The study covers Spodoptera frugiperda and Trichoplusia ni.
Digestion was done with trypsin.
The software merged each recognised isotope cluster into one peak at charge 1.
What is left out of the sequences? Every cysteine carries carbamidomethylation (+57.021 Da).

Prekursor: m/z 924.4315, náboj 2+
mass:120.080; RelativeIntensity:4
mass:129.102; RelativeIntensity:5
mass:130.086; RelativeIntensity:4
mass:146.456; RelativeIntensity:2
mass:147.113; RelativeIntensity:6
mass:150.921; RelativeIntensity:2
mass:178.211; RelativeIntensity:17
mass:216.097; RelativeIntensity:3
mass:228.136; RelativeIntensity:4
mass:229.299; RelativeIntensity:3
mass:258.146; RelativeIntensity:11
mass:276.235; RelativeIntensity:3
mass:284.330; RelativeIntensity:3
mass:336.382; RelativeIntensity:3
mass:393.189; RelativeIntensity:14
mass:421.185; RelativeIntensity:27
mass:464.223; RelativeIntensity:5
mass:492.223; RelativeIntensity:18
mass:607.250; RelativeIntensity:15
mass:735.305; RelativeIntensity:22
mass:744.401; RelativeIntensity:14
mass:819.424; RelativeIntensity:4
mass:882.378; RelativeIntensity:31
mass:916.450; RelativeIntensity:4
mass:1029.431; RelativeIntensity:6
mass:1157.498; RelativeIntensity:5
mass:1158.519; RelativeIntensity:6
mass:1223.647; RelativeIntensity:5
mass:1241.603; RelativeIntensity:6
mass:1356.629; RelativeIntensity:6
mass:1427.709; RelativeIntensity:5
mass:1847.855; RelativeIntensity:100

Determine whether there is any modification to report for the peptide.
Yes, namely cyclisation to pyroglutamate on the N-terminus.

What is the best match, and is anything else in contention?
(pyro)-QATHADGAFFQSQTVEK, probability 99%

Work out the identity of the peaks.
120.080 (Imm-F); 129.102 (y1-H2O); 130.086 (y1-NH3); 147.113 (y1); 216.097 (internal QS); 258.146 (y2-H2O); 393.189 (a4); 421.185 (b4); 464.223 (a5); 492.223 (b5); 607.250 (b6); 735.305 (b8); 819.424 (y7); 882.378 (b9); 1029.431 (b10); 1157.498 (b11); 1241.603 (y11); 1356.629 (y12); 1847.855 (parent)

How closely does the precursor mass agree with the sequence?
The m/z should be 924.4316 in theory, so the error is -0.1 ppm.

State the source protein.
ADP-ribosylation factor-like protein 6-interacting protein 4 (LOC113496863, A0A7E5VV71, Trichoplusia ni), residues 145 to 161.